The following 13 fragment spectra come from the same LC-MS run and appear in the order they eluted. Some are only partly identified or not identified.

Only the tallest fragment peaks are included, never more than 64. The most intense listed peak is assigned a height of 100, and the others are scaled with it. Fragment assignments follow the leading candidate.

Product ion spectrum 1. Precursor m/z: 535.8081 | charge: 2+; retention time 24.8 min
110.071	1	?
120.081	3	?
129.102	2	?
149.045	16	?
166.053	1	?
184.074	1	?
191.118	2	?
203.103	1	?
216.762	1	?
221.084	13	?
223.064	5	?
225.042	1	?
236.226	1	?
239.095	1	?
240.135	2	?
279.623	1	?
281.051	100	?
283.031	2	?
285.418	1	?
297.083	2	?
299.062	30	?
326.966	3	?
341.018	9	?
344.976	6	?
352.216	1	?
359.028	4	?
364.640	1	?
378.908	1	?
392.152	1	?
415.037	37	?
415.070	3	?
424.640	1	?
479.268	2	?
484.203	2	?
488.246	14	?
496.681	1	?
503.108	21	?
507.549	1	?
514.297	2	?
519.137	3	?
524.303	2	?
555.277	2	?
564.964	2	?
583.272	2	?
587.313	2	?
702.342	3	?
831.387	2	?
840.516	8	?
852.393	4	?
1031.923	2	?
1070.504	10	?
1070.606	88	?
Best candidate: none found
Precursor neutral mass: 1069.602 Da

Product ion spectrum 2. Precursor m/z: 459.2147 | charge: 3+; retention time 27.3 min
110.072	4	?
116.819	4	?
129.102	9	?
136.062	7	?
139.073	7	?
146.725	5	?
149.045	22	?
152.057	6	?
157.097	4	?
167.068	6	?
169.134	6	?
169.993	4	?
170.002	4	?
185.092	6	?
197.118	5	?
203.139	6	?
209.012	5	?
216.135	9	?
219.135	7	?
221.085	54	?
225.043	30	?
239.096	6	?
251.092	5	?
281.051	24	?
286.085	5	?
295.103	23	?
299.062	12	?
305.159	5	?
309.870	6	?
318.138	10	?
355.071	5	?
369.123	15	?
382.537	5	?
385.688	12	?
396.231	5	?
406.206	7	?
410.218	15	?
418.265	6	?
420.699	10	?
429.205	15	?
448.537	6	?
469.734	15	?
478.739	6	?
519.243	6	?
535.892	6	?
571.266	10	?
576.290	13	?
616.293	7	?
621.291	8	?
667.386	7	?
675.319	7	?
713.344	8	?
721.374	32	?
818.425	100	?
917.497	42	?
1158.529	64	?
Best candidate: not identified
Precursor neutral mass: 1374.622 Da

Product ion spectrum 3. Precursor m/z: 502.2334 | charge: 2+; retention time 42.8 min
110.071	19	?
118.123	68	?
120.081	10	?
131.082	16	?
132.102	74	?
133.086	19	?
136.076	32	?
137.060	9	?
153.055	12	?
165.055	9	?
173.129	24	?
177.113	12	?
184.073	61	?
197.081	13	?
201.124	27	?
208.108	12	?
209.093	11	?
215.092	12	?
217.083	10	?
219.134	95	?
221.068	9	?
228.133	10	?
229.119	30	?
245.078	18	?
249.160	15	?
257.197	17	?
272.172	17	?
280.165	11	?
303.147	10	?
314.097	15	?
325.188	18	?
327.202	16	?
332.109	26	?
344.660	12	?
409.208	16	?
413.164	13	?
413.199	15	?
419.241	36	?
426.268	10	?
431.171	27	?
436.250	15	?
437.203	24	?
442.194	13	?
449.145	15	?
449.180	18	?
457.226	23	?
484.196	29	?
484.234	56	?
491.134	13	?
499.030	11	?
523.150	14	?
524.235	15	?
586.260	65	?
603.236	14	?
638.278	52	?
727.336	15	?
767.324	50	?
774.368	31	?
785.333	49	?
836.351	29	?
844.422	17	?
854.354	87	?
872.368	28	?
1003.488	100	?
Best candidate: unidentified
Precursor neutral mass: 1002.452 Da

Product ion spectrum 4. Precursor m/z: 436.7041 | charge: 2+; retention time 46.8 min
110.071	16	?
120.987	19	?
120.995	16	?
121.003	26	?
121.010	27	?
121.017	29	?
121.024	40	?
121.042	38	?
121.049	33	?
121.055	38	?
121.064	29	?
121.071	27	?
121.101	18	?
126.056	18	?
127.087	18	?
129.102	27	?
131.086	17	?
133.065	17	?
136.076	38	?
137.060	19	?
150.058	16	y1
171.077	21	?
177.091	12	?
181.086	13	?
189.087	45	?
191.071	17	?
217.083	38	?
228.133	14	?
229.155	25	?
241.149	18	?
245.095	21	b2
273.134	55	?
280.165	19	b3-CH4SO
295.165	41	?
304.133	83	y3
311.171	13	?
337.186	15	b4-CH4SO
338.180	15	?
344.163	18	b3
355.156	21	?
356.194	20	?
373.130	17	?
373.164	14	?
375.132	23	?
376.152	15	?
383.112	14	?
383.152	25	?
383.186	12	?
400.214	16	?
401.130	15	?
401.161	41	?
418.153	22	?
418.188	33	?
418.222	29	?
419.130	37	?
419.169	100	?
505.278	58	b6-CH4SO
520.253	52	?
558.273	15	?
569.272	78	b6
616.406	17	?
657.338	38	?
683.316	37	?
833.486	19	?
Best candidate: M[Oxidation]PVGPAPGM (prob. 0.90)
Elemental formula: C37H61N9O11S2 | Intensity explained: 17% | Bonds covered: 4 of 8 | From protein: U1 small nuclear ribonucleoprotein C (SNRPC, P09234) | Location: 114-122 | Precursor neutral mass: 871.394 Da | Order taken from the database: M1-P2, G4-A6, P7-G8

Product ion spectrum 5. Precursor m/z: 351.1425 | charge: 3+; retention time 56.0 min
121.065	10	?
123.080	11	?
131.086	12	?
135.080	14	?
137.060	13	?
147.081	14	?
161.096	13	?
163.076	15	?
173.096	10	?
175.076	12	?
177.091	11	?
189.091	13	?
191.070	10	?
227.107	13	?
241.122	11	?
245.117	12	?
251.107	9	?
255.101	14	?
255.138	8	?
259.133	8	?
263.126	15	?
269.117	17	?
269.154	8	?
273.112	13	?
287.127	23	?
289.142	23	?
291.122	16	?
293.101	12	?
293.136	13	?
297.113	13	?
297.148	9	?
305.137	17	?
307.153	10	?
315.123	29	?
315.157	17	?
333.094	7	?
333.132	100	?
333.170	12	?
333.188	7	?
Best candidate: unassigned
Precursor neutral mass: 1050.406 Da

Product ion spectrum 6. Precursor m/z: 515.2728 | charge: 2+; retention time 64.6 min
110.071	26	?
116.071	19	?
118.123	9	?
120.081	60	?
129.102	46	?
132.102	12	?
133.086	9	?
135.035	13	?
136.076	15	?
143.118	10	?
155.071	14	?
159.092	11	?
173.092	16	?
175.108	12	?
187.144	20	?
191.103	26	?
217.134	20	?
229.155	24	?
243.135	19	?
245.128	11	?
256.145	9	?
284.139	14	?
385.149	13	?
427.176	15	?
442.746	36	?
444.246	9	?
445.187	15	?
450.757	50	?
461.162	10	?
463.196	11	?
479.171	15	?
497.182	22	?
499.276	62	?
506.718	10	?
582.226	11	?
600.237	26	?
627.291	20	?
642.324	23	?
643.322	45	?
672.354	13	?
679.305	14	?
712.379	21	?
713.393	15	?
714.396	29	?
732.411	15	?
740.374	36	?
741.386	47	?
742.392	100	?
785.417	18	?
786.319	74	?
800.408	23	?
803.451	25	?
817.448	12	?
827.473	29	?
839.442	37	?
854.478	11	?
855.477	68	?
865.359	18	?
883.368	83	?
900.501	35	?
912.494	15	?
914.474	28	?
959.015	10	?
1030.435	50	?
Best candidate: no peptide assigned
Precursor neutral mass: 1028.531 Da

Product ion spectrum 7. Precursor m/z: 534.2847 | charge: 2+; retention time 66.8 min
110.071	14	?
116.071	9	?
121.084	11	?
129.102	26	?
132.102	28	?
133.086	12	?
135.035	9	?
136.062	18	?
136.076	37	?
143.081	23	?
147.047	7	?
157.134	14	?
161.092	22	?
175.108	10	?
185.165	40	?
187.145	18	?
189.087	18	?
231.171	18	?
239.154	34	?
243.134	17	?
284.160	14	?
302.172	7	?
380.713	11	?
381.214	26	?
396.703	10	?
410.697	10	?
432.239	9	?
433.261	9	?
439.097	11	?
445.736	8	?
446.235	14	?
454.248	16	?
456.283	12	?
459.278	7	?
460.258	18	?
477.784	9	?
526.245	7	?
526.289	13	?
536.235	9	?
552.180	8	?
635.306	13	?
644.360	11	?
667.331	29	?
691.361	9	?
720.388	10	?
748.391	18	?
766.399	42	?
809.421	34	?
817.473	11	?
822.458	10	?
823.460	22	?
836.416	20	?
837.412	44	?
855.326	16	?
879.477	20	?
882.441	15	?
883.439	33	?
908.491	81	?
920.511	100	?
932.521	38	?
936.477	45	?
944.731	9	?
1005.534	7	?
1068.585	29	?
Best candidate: no reliable match
Precursor neutral mass: 1066.555 Da

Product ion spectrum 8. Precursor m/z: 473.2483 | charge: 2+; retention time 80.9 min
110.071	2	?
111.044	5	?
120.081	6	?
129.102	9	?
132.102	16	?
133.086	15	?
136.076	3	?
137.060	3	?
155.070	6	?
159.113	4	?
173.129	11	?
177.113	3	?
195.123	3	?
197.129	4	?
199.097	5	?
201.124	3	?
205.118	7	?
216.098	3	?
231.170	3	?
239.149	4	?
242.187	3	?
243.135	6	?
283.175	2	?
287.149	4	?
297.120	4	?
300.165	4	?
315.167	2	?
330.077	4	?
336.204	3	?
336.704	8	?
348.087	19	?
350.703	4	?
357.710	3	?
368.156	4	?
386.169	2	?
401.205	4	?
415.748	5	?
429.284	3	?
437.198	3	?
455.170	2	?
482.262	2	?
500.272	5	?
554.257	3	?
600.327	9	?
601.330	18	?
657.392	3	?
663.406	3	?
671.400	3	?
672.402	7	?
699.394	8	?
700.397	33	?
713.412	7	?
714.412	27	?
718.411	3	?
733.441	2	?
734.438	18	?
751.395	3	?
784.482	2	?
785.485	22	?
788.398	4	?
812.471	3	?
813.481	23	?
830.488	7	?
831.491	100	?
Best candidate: no confident match
Precursor neutral mass: 944.482 Da

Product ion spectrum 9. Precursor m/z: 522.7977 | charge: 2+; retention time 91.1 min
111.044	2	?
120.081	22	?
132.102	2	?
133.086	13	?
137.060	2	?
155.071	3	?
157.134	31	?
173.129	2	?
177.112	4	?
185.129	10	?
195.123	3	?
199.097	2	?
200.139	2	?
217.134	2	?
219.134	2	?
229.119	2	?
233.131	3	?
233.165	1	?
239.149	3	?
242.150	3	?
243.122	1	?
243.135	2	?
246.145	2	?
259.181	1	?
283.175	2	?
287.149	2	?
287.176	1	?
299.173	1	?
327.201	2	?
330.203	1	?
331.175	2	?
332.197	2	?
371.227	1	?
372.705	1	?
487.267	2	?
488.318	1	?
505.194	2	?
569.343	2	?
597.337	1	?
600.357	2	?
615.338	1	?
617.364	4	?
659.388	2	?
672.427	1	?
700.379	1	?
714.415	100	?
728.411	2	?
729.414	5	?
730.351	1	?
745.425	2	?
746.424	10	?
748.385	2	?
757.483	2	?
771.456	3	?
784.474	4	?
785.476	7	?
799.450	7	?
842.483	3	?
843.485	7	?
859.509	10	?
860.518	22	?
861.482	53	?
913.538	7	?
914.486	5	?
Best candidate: no reliable match
Precursor neutral mass: 1043.581 Da

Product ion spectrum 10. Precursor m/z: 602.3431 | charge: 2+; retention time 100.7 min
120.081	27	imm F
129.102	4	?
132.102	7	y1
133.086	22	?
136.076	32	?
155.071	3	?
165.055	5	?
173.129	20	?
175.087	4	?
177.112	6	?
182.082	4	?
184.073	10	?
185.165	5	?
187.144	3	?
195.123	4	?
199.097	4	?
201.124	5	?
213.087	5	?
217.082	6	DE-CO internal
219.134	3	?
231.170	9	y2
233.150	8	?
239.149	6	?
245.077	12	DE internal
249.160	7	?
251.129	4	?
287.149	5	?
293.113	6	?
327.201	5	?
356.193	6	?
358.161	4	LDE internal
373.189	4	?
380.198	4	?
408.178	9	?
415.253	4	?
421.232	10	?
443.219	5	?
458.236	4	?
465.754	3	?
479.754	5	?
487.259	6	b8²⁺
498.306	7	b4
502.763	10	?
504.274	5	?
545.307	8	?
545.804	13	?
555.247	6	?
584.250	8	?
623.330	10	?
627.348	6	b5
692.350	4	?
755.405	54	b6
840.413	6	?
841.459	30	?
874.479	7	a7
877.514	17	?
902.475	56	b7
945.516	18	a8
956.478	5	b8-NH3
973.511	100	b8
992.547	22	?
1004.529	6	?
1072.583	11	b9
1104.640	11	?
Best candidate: RLLDEQFAVL (prob. 0.90)
Elemental formula: C55H90N14O16 | Intensity explained: 46% | Bonds covered: 6 of 9 | From protein: Huntingtin-interacting protein 1-related protein (HIP1R, O75146) | Location: 615-624 | Precursor neutral mass: 1202.672 Da | Order taken from the database: R1-D4

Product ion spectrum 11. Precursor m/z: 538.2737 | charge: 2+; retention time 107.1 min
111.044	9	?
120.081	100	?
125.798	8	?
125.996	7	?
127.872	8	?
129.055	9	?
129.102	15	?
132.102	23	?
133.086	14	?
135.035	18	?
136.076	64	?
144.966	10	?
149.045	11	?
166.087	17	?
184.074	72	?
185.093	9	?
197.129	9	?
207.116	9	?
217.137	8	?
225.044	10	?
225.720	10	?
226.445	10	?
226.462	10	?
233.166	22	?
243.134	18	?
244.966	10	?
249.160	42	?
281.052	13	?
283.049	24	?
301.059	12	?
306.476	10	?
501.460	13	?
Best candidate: unidentified
Precursor neutral mass: 1074.533 Da

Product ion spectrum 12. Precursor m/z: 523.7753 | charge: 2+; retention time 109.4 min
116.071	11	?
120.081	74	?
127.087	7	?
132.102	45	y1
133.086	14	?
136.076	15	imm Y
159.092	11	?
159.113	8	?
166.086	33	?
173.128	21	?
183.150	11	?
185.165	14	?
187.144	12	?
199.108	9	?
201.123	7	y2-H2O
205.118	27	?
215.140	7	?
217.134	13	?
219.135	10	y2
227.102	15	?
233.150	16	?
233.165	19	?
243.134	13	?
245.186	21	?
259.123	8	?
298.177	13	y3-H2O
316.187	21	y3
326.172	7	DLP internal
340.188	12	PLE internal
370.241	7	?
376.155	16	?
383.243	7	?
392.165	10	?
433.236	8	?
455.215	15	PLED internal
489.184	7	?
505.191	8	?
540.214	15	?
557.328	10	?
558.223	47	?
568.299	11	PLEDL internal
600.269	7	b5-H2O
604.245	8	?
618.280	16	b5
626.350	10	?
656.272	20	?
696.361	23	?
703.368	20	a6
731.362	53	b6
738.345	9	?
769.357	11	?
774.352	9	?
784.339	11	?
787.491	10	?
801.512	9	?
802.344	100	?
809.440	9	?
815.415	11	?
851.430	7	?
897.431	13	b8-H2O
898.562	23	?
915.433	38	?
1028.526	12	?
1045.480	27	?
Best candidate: YPLEDLPSL (prob. 0.90)
Elemental formula: C49H75N9O16 | Intensity explained: 24% | Bonds covered: 4 of 8 | From protein: Lysine-specific demethylase 5A (KDM5A, P29375) | Location: 720-728 | Precursor neutral mass: 1045.536 Da | Order taken from the database: Y1-D5

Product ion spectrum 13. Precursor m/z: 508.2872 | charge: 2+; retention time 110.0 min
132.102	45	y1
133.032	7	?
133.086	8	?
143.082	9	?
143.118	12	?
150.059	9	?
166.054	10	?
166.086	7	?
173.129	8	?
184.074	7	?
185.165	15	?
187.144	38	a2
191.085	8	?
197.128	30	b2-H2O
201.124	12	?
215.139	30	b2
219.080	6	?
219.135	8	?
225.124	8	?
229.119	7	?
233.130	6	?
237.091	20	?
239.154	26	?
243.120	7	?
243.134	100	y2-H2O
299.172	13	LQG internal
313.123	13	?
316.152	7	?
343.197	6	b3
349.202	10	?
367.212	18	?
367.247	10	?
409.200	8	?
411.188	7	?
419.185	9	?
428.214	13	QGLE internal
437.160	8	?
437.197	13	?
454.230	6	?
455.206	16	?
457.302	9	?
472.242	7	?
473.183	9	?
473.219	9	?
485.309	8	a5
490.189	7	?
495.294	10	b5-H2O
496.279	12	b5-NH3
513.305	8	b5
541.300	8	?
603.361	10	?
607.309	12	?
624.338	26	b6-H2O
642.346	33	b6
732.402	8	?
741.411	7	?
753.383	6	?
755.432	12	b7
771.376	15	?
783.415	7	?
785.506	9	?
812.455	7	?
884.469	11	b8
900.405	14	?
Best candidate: TLQGLEIEL (prob. 0.95)
Elemental formula: C45H78N10O16 | Intensity explained: 46% | Bonds covered: 6 of 8 | Precursor neutral mass: 1014.560 Da | Order taken from the database: T1-L2, G4-L5

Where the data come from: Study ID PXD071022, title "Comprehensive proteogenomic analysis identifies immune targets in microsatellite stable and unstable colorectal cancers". Derived from Homo sapiens. The sample: material: primary tumor tissue (rectum); clinical group: rectum adenocarcinoma; extract: HLA class I peptides (W6/32 immunoprecipitation). Which protease was used? None; the peptides were measured undigested. What were the spectra measured on? Orbitrap Ascend.